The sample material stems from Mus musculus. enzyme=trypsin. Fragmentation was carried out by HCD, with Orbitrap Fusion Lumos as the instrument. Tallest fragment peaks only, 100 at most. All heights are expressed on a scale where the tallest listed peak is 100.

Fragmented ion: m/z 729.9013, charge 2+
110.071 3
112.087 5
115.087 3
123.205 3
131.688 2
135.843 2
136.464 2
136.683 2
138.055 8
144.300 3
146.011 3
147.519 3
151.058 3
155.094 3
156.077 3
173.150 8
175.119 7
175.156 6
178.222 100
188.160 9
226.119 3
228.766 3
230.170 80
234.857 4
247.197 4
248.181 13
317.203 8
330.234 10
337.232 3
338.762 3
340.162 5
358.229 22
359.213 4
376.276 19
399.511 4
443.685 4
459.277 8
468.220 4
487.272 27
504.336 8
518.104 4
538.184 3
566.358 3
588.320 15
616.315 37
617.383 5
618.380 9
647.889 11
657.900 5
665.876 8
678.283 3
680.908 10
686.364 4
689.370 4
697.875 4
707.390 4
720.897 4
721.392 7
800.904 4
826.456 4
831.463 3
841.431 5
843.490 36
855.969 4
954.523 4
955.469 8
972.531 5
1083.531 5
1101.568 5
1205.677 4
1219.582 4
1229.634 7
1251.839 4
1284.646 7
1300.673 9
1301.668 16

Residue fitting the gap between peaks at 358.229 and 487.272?
The step is 129.043; glutamate (E) has residue mass 129.043 and matches it.

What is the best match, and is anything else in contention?
(+229.16)-QEEPQNQK(+229.16) (very high)

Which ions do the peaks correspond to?
230.170  whole tag
330.234  a_1
340.162  PQN internal
358.229  b_1
376.276  y_1
459.277  a_2
468.220  PQNQ internal
487.272  b_2
504.336  y_2
588.320  a_3
616.315  b_3
618.380  y_3
720.897  prec-H2O^2
721.392  prec-NH3^2
826.456  y_5-NH3
841.431  b_5
843.490  y_5
954.523  y_6-H2O
955.469  b_6
972.531  y_6
1083.531  b_7
1101.568  y_7